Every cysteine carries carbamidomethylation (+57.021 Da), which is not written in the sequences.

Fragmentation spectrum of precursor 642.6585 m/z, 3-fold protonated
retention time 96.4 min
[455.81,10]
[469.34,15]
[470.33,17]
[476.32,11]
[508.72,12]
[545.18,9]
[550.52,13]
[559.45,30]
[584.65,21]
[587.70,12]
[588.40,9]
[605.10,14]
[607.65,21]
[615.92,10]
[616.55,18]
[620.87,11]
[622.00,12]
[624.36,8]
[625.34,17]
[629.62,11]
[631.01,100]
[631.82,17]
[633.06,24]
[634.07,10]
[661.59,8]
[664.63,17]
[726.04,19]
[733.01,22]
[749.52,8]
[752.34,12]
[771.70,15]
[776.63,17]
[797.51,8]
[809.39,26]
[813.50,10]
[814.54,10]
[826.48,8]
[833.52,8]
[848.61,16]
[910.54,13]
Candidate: QKVEALEAFTGFETNNK (confidence 99%)
PTMs: none
Calculated monoisotopic mass: 1924.9531 Da
Bond coverage: 8 of 16
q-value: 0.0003
Residues whose order the peaks leave open: Q1-L6, E7-F9, N16-K17
Ion assignments:
476.32: y4
605.10: y5
752.34: y6
809.39: y7
910.54: y8
455.81: y8++
629.62: y11++
508.72: b9++
559.45: b10++
661.59: b12++
726.04: b13++
776.63: b14++
833.52: b15++

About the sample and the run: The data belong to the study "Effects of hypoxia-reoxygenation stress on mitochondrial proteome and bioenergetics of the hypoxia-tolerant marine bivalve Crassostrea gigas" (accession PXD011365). Organism: Magallana gigas. Proteins were cut into peptides with trypsin. The peptide ions were fragmented by CID. Fragment m/z values are accurate only to about 0.5.